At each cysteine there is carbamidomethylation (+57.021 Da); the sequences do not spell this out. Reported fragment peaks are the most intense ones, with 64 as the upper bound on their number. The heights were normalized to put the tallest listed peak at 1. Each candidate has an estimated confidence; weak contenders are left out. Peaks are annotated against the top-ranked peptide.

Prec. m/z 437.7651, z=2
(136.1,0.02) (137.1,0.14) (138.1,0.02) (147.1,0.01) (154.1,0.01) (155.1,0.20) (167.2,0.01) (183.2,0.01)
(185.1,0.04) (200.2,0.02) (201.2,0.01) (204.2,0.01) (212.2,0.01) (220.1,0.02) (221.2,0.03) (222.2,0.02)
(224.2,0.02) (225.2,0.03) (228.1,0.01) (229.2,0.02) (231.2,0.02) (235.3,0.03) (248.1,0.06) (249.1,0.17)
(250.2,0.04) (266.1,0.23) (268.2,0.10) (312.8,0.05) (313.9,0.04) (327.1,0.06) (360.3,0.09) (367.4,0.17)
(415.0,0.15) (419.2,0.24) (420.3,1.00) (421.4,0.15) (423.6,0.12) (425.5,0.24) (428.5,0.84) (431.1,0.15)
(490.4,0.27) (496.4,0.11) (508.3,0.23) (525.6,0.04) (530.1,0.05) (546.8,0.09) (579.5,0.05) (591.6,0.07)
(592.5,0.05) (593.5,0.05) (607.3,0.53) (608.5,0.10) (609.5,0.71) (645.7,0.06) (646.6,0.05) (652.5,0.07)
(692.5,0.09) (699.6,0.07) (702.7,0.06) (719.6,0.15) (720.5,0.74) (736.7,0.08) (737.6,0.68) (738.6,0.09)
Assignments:
y1 +K[Label:13C(6)15N(2)]	155.1
y2 +I	268.2
y3 +V	367.4
y4 +E	496.4
y5 +I	609.5
y6 +Q	737.6
b2 +HQ	266.1
b4 +IE	508.3
b5 +V	607.3
b6 +I	720.5
b2-H2O	248.1
b2-NH3	249.1
a5	579.5
a6	692.5
p-H2O++	428.5
b5 isotope	608.5
y6 isotope	738.6
Peptide call: HQIEVIK[Label:13C(6)15N(2)]
Est. probability: 0.99
PTMs: a heavy SILAC label on K7
Calculated monoisotopic mass: 873.5164 Da
Intensity explained: 56%
Backbone bonds with an ion: 6 of 6
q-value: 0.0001
Organism: Staphylococcus aureus
Precursor neutral mass: 873.516 Da
Order taken from the database: none

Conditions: Sample from Staphylococcus aureus subsp. aureus str. Newman. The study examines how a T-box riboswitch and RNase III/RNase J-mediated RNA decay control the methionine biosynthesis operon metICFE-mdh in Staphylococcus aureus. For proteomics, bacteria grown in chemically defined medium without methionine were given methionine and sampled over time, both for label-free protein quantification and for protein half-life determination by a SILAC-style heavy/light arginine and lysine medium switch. Conditions of this sample: strain: Newman; material: cells; medium: chemically defined medium without methionine; treatment: methionine addition after methionine deprivation; dose: 10 mM methionine. Proteins were digested with trypsin. Fragments were measured at unit resolution, so match them within 0.5 m/z.